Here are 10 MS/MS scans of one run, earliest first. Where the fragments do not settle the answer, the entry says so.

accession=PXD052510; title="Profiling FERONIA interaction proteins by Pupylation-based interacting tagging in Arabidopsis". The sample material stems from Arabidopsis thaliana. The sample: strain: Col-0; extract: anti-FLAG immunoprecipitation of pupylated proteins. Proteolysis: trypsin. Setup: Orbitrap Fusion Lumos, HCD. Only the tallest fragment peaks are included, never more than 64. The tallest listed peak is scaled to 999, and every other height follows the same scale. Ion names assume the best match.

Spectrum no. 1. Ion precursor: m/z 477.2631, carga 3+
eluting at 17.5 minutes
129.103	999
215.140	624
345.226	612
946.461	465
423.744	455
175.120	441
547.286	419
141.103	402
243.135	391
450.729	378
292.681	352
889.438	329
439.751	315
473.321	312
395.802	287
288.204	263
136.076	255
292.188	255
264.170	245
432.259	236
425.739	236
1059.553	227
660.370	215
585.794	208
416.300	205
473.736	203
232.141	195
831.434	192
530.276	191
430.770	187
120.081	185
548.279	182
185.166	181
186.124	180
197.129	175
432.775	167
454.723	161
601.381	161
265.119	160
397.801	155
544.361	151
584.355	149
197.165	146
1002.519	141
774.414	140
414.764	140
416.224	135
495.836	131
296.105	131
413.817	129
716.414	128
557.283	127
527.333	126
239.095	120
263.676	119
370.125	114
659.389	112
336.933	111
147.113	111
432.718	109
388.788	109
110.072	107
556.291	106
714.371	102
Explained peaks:
175.12 y1
288.20 y2
416.30 y3
544.36 y4
716.41 y5
831.43 y6
416.22 y6(2+)
946.46 y7
473.74 y7(2+)
1059.55 y8
530.28 y8(2+)
714.37 b6
527.33 y4-NH3
264.17 y4-NH3(2+)
585.79 y9-H2O(2+)
Leading candidate: KLEIDDD(+57.02)QKLR, probability 0.40 / KLEIDDDQK(+57.02)LR, probability 0.30
Observed mass: 1428.767 Da

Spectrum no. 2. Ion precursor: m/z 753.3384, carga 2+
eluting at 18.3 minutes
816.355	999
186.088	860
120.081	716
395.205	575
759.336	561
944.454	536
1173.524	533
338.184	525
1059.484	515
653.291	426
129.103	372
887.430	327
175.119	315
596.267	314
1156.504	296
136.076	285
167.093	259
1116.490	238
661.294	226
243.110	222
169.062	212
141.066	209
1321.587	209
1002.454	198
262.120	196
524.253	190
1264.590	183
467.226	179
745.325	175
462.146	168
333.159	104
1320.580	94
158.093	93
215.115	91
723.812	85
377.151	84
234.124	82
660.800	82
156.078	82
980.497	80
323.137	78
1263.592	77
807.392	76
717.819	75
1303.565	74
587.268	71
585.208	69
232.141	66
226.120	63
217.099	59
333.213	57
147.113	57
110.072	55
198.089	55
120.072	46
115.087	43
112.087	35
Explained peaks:
175.12 y1
338.18 y2
467.23 y3
653.29 y4
816.36 y5
944.45 y6
1059.48 y7
1173.52 y8
587.27 y8(2+)
1320.58 y9
660.80 y9(2+)
717.82 y10(2+)
186.09 b2
333.16 b3
1156.50 y8-NH3
1303.57 y9-NH3
169.06 b2-NH3
158.09 a2
234.12 internal-NF-CO
262.12 internal-NF
112.09 immonium R-NH3
120.08 immonium F
136.08 immonium Y
Leading candidate: ANFNDKYE(+57.02)EYR, probability 0.25 / ANFND(+57.02)KYEEYR, probability 0.20 / ANFNDKYEE(+57.02)YR, probability 0.15 / ANFNDK(+57.02)YEEYR, probability 0.10
Observed mass: 1504.662 Da

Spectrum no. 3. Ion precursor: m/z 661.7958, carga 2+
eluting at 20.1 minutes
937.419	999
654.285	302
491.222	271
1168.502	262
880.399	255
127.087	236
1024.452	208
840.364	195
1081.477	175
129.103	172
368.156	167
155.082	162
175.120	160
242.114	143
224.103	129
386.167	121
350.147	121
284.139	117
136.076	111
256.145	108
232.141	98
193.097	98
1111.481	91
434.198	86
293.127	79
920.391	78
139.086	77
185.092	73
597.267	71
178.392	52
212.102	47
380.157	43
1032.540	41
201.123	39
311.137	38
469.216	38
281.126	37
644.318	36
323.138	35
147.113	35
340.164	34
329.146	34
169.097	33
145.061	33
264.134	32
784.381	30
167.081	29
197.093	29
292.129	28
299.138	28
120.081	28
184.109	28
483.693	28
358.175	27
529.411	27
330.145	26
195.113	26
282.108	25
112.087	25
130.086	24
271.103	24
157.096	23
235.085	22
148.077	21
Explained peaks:
175.12 y1
434.20 y3
491.22 y4
654.29 y5
840.36 y6
937.42 y7
469.22 y7(2+)
1024.45 y8
1081.48 y9
1168.50 y10
155.08 b2
242.11 b3
299.14 b4
386.17 b5
330.15 y2-NH3
920.39 y7-NH3
224.10 b3-H2O
281.13 b4-H2O
368.16 b5-H2O
127.09 a2
358.18 a5
145.06 internal-SG
157.10 internal-PS-CO
167.08 internal-PS-H2O
185.09 internal-PS
256.15 internal-PW-CO
284.14 internal-PW
329.15 internal-PSGS
112.09 immonium R-NH3
136.08 immonium Y
Leading candidate: GPSGSPWYGSD(+57.02)R, probability 0.70
Observed mass: 1321.577 Da

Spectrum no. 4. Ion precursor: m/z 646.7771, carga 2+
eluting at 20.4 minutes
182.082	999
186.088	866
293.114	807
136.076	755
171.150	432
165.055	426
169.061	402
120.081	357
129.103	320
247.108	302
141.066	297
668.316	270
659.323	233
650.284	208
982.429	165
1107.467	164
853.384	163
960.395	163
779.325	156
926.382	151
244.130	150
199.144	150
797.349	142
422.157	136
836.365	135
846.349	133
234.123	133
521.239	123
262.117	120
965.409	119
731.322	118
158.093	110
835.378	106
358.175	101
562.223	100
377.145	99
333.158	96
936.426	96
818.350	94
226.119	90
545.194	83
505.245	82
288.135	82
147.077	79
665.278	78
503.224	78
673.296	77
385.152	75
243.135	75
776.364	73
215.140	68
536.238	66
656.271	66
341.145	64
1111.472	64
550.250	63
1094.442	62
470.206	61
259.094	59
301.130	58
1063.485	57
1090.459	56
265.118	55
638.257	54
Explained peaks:
182.08 y1
731.32 y5
846.35 y6
960.40 y7
1107.47 y8
186.09 b2
333.16 b3
562.22 b5
853.38 b7
982.43 b8
1111.47 b9
293.11 y2-H2O
422.16 y3-H2O
169.06 b2-NH3
545.19 b5-NH3
673.30 b6-NH3
835.38 b7-H2O
836.37 b7-NH3
965.41 b8-NH3
1094.44 b9-NH3
158.09 a2
638.26 prec-NH3(2+)
234.12 internal-NF-CO
244.13 internal-DK
259.09 internal-EE
262.12 internal-NF
358.18 internal-NDK
377.15 internal-FND
505.25 internal-FNDK
521.24 internal-NDKY
536.24 internal-DKYE
550.25 internal-KYEE
120.08 immonium F
136.08 immonium Y
Leading candidate: ANFNDKYEEY, probability 0.99
Calculated monoisotopic mass: 1291.5357 Da
Matched intensity: 62%
Observed mass: 1291.540 Da

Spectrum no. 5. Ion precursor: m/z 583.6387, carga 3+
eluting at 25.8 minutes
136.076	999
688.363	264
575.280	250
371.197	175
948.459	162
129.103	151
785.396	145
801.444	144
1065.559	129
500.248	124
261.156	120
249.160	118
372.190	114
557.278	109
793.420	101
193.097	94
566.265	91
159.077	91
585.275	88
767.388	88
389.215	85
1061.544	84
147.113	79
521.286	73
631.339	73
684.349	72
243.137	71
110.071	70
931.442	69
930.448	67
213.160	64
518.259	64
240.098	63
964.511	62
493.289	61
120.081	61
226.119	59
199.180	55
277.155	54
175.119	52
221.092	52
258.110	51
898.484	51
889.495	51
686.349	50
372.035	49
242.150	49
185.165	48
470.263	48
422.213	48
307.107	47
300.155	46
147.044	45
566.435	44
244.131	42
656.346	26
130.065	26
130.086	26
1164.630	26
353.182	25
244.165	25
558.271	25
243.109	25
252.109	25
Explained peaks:
147.11 y1
261.16 y2
389.22 y3
575.28 y4
688.36 y5
801.44 y6
964.51 y7
1065.56 y8
1164.63 y9
793.42 y13(2+)
221.09 b2
585.28 b5
684.35 b6
785.40 b7
948.46 b8
1061.54 b9
129.10 y1-H2O
130.09 y1-NH3
244.13 y2-NH3
372.19 y3-NH3
767.39 b7-H2O
930.45 b8-H2O
193.10 a2
243.11 internal-QN
249.16 internal-YL-CO
252.11 internal-NH
277.16 internal-YL
300.16 internal-IE(+57.02)
422.21 internal-GLNH
110.07 immonium H
136.08 immonium Y
Leading candidate: YGLNHVTYLIE(+57.02)QNK, probability 0.70
Observed mass: 1747.894 Da

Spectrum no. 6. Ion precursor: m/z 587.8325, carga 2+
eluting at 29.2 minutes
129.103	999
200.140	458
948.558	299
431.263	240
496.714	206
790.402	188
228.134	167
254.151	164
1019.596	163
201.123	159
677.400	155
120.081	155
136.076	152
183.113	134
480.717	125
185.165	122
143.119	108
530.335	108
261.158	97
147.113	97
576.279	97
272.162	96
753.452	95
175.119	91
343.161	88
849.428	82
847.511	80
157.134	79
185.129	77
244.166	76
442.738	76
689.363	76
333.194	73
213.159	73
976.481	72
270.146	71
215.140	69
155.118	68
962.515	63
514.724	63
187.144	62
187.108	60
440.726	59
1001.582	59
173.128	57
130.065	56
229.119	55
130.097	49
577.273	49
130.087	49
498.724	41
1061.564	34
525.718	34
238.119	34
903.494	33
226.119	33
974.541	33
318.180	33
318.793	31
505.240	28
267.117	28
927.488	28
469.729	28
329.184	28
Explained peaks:
147.11 y1
333.19 y2
505.24 y3
576.28 y4
689.36 y5
790.40 y6
903.49 y7
974.54 y8
1061.56 y9
201.12 b2
272.16 b3
129.10 y1-H2O
130.09 y1-NH3
183.11 b2-H2O
254.15 b3-H2O
173.13 a2
244.17 a3
Leading candidate: LSAITIAD(+57.02)WK, probability 0.90
Calculated monoisotopic mass: 1173.6394 Da
Matched intensity: 35%
Observed mass: 1173.650 Da

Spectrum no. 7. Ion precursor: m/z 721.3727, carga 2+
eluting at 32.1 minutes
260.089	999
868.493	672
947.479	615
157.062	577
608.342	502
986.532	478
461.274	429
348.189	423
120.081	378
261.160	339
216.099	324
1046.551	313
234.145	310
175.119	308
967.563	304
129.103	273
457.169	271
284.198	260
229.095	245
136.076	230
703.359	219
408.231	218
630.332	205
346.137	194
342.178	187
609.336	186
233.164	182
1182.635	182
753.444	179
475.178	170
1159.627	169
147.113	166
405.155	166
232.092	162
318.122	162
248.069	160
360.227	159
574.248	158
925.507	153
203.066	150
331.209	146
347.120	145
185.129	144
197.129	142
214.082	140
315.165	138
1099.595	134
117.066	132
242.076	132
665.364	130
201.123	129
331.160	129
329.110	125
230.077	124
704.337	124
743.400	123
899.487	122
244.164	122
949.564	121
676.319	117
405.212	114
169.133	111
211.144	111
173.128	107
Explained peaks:
147.11 y1
234.15 y2
348.19 y3
461.27 y4
608.34 y5
868.49 y7
967.56 y8
260.09 b2
347.12 b3
475.18 b4
574.25 b5
129.10 y1-H2O
331.16 y3-NH3
242.08 b2-H2O
329.11 b3-H2O
457.17 b4-H2O
117.07 a1
232.09 a2
315.17 internal-SQV
360.23 internal-VFL
408.23 internal-FLF
120.08 immonium F
Leading candidate: (+57.02)-SDSQVFLFLNSK, probability 0.40 / SD(+57.02)SQVFLFLNSK, probability 0.30
Observed mass: 1440.731 Da

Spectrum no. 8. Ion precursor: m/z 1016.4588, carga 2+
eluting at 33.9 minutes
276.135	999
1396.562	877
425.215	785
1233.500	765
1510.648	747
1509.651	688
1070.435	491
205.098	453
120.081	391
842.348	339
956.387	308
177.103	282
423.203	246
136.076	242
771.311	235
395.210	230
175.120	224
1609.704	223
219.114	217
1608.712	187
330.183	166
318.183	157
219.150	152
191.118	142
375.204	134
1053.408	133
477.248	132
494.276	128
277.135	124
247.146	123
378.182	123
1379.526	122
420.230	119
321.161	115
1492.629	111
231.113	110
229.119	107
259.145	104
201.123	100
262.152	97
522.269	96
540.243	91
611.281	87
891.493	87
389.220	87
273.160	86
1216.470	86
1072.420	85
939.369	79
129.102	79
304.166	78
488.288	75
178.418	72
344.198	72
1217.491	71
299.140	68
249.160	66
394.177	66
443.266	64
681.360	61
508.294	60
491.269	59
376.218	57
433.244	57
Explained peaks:
175.12 y1
262.15 y2
425.22 y3
540.24 y4
611.28 y5
771.31 y6
842.35 y7
956.39 y8
1070.44 y9
1233.50 y10
1396.56 y11
1509.65 y12
1608.71 y13
205.10 b2
276.14 b3
423.20 b4
522.27 b5
939.37 y8-NH3
1053.41 y9-NH3
1216.47 y10-NH3
1379.53 y11-NH3
1492.63 y12-NH3
177.10 a2
395.21 a4
494.28 a5
191.12 internal-FA-CO
219.11 internal-FA
219.15 internal-FV-CO
247.15 internal-FV
318.18 internal-AFV
120.08 immonium F
136.08 immonium Y
1510.65 y12 13C
1609.70 y13 13C
Leading candidate: GFAFVLYYNNAC(+57.02)ADYSR at M+1, probability 0.99
Calculated monoisotopic mass: 2029.8992 Da
Matched intensity: 80%
Observed mass: 2030.903 Da (M+1 peak)

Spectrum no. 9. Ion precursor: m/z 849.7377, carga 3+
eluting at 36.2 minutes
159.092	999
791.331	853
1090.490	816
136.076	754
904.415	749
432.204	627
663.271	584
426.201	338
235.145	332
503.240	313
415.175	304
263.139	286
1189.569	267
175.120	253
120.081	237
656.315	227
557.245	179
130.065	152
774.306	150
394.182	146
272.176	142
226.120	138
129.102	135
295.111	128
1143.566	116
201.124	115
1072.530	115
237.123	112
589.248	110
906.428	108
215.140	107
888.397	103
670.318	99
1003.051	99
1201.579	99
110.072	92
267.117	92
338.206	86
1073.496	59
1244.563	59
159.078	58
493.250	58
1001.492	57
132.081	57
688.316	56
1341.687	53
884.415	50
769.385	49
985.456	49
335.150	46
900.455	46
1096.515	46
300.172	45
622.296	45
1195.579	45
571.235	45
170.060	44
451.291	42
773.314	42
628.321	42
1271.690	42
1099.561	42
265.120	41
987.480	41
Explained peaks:
175.12 y1
335.15 y2
432.20 y3
503.24 y4
663.27 y5
791.33 y6
904.42 y7
1090.49 y8
1189.57 y9
263.14 b2
426.20 b3
557.25 b4
656.32 b5
884.42 b7
1244.56 b11
415.18 y3-NH3
774.31 y6-NH3
235.15 a2
628.32 a5
159.08 internal-TG
267.12 internal-YM-CO
272.18 internal-WL-CO
295.11 internal-YM
300.17 internal-WL
394.18 internal-VYM
493.25 internal-VYMV
136.08 immonium Y
159.09 immonium W
Leading candidate: YVYMVLDTGSDIVWLQC(+57.02)APC(+57.02)R at M+1, probability 0.99
Calculated monoisotopic mass: 2545.1804 Da
Matched intensity: 75%
Observed mass: 2546.191 Da (M+1 peak)

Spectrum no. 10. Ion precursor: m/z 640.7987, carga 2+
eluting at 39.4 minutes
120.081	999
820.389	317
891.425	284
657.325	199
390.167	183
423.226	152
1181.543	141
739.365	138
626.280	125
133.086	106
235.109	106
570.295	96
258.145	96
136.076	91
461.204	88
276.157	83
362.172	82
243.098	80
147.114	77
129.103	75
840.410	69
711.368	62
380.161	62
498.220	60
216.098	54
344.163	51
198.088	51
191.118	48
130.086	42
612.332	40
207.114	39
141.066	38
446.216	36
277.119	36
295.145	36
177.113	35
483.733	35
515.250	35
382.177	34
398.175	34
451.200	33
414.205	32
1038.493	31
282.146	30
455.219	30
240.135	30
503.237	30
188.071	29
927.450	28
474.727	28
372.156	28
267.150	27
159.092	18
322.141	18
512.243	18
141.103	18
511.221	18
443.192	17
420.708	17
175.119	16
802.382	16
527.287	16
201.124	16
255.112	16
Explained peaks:
147.11 y1
276.16 y2
423.23 y3
570.30 y4
657.33 y5
820.39 y6
891.43 y7
446.22 y7(2+)
1038.49 y8
243.10 b2
390.17 b3
461.20 b4
129.10 y1-H2O
130.09 y1-NH3
258.15 y2-H2O
802.38 y6-H2O
372.16 b3-H2O
443.19 b4-H2O
362.17 a3
207.11 internal-AY-CO
235.11 internal-AY
267.15 internal-FF-CO
277.12 internal-FE
295.15 internal-FF
322.14 internal-AYS
382.18 internal-FAY
511.22 internal-SFFE
120.08 immonium F
136.08 immonium Y
Leading candidate: (+27.99)-VDFAYSFFEK, probability 0.85
Calculated monoisotopic mass: 1279.5761 Da
Matched intensity: 68%
Observed mass: 1279.583 Da